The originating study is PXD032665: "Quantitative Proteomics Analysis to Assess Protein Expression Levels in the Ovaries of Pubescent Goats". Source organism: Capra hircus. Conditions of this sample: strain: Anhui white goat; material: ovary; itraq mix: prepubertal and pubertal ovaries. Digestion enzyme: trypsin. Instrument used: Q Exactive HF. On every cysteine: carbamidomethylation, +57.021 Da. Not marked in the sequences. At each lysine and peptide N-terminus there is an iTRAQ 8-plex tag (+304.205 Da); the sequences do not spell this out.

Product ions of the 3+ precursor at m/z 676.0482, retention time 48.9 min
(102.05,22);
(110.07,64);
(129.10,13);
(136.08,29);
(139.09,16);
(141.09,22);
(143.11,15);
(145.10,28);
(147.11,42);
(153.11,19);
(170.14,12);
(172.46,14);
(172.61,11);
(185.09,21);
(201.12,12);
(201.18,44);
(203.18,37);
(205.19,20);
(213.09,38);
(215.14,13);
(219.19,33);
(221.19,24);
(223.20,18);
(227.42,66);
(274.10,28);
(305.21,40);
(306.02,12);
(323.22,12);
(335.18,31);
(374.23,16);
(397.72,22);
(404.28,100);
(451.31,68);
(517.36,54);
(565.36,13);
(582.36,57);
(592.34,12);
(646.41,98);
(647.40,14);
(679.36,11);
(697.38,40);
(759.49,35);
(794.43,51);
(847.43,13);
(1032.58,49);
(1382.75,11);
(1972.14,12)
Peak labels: 451.31 y1+ +K | 582.36 y2+ +M | 697.38 y3+ +D | 794.43 y4+ +P | 397.72 y4++ | 404.28 b1+ +V | 517.36 b2+ +I | 646.41 b3+ +E | 759.49 b4+ +L | 1032.58 b7+ +TGD | 185.09 int PD-CO | 201.12 int VT | 213.09 int PD | 102.05 imm. E | 305.21 cleaved tag
Possible identities:
  VIELTGDVTPDMK, probability 0.99
Modified residues: only the fixed ones
Chemical formula: C75[13C]14H152N20[15N]2O28S
Monoisotopic mass: 2025.1278 Da
Precursor error: -2.5 ppm
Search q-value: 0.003
Measured neutral mass: 2025.123 Da